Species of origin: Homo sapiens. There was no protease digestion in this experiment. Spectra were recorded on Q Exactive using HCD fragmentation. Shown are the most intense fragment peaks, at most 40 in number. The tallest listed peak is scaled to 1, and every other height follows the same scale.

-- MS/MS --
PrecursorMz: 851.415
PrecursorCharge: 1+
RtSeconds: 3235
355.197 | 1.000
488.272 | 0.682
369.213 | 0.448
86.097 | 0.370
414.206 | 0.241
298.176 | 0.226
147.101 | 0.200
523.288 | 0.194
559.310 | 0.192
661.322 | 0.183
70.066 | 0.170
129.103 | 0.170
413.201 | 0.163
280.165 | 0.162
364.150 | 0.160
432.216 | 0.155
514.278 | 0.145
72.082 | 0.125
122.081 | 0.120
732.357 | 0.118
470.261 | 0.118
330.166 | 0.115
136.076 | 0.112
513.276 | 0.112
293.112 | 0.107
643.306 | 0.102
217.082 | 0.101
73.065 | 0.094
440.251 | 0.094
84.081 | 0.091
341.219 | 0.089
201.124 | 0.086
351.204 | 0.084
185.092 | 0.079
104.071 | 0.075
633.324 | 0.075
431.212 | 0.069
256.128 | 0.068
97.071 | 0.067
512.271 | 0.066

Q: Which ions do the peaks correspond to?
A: 488.272 [y5], 559.310 [y6 +A], 293.112 [b2 +YE], 364.150 [b3 +A], 661.322 [b6 +PSL], 732.357 [b7 +A], 470.261 [y5-18], 643.306 [b6-18], 633.324 [a6], 256.128 [APS internal], 280.165 [PSL-18 internal], 298.176 [PSL internal], 369.213 [APSL internal], 70.066 [Imm-P], 86.097 [Imm-L/I], 136.076 [Imm-Y]

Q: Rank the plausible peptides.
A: YEAPSLAT
Conf.: near certain, 98%

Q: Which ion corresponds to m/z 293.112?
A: m/z 293.112 is labelled b2, which refers to the first 2 residues (YE), charge 1+.